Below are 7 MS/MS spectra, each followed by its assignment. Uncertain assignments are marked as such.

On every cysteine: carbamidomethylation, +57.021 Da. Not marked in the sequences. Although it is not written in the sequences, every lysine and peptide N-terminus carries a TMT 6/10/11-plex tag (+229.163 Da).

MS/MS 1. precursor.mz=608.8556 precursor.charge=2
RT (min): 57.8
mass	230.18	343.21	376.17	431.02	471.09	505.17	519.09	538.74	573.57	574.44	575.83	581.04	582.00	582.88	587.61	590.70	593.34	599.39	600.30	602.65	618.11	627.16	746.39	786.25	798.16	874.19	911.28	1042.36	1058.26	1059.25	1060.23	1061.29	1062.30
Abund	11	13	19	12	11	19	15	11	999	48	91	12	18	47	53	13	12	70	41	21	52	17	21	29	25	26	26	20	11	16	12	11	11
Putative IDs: {"LQQAQLMR": "leaning", "LQQAQMLR": "doubtful"}
Fragment annotation under the best match:
y5 618.11
y6 746.39
b5 798.16
y7 874.19
b6 911.28
b7 1042.36

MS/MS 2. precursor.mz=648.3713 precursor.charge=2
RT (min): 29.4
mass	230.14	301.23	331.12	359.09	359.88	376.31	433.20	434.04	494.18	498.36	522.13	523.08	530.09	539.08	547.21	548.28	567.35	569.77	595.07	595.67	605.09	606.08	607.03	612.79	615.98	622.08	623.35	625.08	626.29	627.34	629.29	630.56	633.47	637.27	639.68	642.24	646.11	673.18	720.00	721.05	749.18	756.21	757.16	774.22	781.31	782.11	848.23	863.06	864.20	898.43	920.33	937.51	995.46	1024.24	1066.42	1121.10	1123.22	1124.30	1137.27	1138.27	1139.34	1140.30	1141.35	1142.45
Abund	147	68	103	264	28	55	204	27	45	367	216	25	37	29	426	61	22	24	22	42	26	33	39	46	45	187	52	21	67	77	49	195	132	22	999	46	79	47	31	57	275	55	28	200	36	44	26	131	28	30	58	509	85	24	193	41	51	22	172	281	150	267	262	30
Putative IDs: {"EYQVNGK": "confident"}
PTMs: only the fixed ones | Calculated monoisotopic mass: 1294.7287 Da | Error: -0.5 ppm | Intensity explained: 36% | Bond coverage: 5 of 6 | Order not shown by the fragments: Q3-V4
Fragment annotation:
a1 331.12
b1 359.09
y1 376.31
y2 433.20
y2 isotope 434.04
a2 494.18
b2 522.13
b2 isotope 523.08
y3-NH3 530.09
y3 547.21
y3 isotope 548.28
a3 622.08
y4-NH3 629.29
b4 749.18
y5 774.22
y6 937.51

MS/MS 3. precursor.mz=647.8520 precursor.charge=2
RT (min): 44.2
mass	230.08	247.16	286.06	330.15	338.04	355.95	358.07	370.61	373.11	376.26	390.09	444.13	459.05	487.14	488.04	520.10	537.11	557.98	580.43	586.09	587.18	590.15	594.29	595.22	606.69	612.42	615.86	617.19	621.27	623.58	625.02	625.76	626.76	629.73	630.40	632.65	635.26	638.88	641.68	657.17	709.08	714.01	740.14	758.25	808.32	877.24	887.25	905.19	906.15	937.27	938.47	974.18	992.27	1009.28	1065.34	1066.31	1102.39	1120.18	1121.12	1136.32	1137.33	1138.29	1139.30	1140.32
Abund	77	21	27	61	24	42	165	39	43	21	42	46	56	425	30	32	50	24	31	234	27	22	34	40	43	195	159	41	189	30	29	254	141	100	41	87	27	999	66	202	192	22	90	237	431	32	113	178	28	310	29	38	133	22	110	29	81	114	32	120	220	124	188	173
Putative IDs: {"QEVATFSQR": "confident"}
PTMs: only the fixed ones | Calculated monoisotopic mass: 1293.6880 Da | Error: +1.1 ppm | Intensity explained: 60% | Bond coverage: 8 of 8 | Order not shown by the fragments: none
Fragment annotation:
y2-NH3 286.06
a1 330.15
b1 358.07
y3-NH3 373.11
y3 390.09
a2 459.05
b2 487.14
b2 isotope 488.04
y4-NH3 520.10
y4 537.11
b3 586.09
b3 isotope 587.18
precursor-H2O^2+ 638.88
b4 657.17
y6 709.08
b5-H2O 740.14
b5 758.25
y7 808.32
b6-H2O 887.25
b6 905.19
b6 isotope 906.15
y8 937.27
b7-H2O 974.18
b7 992.27
b8-H2O 1102.39
b8 1120.18
b8 isotope 1121.12

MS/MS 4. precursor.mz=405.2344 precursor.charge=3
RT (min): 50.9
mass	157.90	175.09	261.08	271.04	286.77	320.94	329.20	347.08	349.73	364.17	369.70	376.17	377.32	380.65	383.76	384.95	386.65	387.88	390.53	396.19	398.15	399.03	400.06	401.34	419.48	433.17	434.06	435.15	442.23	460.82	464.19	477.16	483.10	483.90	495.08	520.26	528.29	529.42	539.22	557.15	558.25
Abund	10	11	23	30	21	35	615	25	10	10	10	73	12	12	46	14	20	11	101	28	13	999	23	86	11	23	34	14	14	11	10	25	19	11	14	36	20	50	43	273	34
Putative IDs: {"VLDYYRR": "leaning"}
Fragment annotation:
b1 or y4^2+ 329.20
y5^2+ 386.65
precursor-H2O^3+ 399.03
b6^2+ 520.26
a3 529.42
b3 557.15
b3 isotope 558.25

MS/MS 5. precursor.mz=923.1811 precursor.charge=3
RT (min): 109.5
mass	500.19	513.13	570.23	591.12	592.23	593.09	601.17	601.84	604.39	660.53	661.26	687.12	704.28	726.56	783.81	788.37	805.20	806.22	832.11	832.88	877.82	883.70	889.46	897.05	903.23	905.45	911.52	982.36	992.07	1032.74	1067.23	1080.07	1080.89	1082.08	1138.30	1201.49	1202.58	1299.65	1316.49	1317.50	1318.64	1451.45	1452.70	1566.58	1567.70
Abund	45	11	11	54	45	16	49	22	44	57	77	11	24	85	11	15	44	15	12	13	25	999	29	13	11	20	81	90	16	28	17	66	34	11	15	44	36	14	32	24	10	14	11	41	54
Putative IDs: {"AAQPTDDPLSLLDPLWTLNKT": "fairly confident"}
PTMs: only the fixed ones | Calculated monoisotopic mass: 2766.5209 Da | Error: +0.2 ppm | Intensity explained: 30% | Bond coverage: 6 of 20 | Order not shown by the fragments: A1-Q3, P4-L12, P14-W16, N19-T21
Fragment annotation:
b3 500.19
y3 591.12
y8^2+ 601.17
y4 704.28
b12^2+ 726.56
y5 805.20
y5 isotope 806.22
y14-H2O^2+ 911.52
b16^2+ 982.36
b18-H2O^2+ 1080.07
y8 1201.49
y8 isotope 1202.58
y9 1316.49
y9 isotope 1317.50
b13 1566.58

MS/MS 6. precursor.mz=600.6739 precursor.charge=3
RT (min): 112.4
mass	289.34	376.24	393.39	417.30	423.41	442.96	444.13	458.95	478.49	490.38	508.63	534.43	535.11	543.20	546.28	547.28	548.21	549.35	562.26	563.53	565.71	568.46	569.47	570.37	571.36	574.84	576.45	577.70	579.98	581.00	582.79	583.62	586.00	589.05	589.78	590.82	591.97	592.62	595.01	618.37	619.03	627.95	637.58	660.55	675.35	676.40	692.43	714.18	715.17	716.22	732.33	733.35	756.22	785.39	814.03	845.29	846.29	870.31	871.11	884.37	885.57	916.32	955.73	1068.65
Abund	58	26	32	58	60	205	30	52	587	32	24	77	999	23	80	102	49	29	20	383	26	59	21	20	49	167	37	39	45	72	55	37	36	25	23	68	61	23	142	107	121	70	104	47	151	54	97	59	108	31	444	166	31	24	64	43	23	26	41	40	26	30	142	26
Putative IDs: {"VLETLVALGEEQNR": "confident"}
PTMs: only the fixed ones | Calculated monoisotopic mass: 1798.9992 Da | Error: +0.4 ppm | Intensity explained: 66% | Bond coverage: 8 of 13 | Order not shown by the fragments: V1-E3, T4-L5, Q12-R14
Fragment annotation:
y3 417.30
y7^2+ 423.41
b6^2+ 442.96
y8^2+ 458.95
b7^2+ 478.49
b8^2+ 535.11
y4 546.28
b9^2+ 563.53
b3 571.36
precursor-H2O^3+ 595.01
b10-H2O^2+ 619.03
y5 675.35
y5 isotope 676.40
b11^2+ 692.43
y6 732.33
y6 isotope 733.35
b5 785.39
y7 845.29
y7 isotope 846.29
y8 916.32
b7 955.73
b8 1068.65

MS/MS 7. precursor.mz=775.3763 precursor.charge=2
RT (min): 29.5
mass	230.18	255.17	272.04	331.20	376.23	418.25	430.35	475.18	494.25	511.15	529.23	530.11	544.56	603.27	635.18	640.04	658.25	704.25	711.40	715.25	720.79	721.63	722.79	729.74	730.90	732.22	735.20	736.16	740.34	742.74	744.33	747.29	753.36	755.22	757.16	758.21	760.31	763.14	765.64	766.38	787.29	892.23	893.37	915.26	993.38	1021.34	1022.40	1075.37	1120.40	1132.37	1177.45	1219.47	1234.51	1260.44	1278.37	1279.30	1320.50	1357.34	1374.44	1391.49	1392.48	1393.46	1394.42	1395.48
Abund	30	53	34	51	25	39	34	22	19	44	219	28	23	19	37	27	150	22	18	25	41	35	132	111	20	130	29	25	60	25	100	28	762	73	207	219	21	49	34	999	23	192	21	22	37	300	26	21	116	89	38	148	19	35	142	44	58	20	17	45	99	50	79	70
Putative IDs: {"TSGCQEEVGTPR": "confident"}
PTMs: only the fixed ones | Calculated monoisotopic mass: 1548.7405 Da | Error: -1.6 ppm | Intensity explained: 51% | Bond coverage: 10 of 11 | Order not shown by the fragments: P11-R12
Fragment annotation:
y2 272.04
b1 331.20
b2 418.25
b3 475.18
y5-H2O 511.15
y5 529.23
y5 isotope 530.11
b4 635.18
y6 658.25
a5 735.20
b5 763.14
precursor-H2O^2+ 766.38
y7 787.29
b6 892.23
b6 isotope 893.37
a7 993.38
b7 1021.34
b7 isotope 1022.40
y9 1075.37
b8 1120.40
y10 1132.37
b9 1177.45
y11 1219.47
b10-H2O 1260.44
b10 1278.37
b10 isotope 1279.30

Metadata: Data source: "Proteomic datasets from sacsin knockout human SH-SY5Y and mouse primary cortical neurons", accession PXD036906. Organism of origin: Mus musculus. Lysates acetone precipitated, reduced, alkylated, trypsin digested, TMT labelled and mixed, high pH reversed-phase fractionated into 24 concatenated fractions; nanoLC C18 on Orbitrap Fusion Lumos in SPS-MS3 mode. Enzyme used for proteolysis: trypsin. The peptide ions were fragmented by CID. Expect fragment mass errors of up to 0.5 m/z.